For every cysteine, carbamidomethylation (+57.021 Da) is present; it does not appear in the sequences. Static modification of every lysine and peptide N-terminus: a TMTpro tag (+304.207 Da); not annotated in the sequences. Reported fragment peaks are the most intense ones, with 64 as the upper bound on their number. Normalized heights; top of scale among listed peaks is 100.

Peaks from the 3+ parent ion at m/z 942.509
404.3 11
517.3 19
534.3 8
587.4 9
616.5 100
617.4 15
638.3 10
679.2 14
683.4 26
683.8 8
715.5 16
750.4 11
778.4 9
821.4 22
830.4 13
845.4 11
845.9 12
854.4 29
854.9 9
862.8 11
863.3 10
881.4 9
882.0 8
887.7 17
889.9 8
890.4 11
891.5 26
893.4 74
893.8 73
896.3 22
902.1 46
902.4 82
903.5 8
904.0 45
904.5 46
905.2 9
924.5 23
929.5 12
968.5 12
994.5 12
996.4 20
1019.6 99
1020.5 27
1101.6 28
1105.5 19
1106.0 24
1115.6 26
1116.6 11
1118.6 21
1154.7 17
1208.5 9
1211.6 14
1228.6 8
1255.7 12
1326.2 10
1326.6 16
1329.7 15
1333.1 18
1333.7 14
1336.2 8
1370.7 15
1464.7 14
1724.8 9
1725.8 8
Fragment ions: y5 at 587.4; y9 at 1019.6; y10 +V at 1118.6; y12²⁺ +TH at 679.2; y16 at 1724.8; y16²⁺ at 862.8; y18²⁺ +PL at 968.5; b2 +QT at 534.3; b4 +PF at 778.4; b5 +L at 891.5; b7 +PL at 1101.6; b10 +PGD at 1370.7; b14²⁺ at 904.5; b22²⁺ at 1326.6; b2-NH3 at 517.3; b13-H2O²⁺ at 845.4; b9 or y11 at 1255.7; y9+i at 1020.5; y16+i at 1725.8
First choice: QTPFLPLPGDVTHVPYGDVEALR
Probability: 0.99
Competing matches: none close
Chemical formula: C124[13C]7H202N30[15N]2O37
Theoretical neutral mass: 2824.5084 Da
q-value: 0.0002
From protein: Acetylornithine aminotransferase (argD, A0A291Q3S8)
Organism: Streptomyces formicae
Order not fixed by the main ion series: Q1-T2, P3-F4, P6-L7, P8-D10, T12-H13, P15-D18, V19-L22

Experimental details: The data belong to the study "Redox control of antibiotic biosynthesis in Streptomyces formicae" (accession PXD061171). This sample is of Streptomyces formicae origin. The sample: material: whole-cell biomass; medium: SFM agar; time: 5 days growth. The digest was prepared with trypsin. Note that the data were acquired on Orbitrap Eclipse with CID fragmentation. Fragment m/z values are accurate only to about 0.5.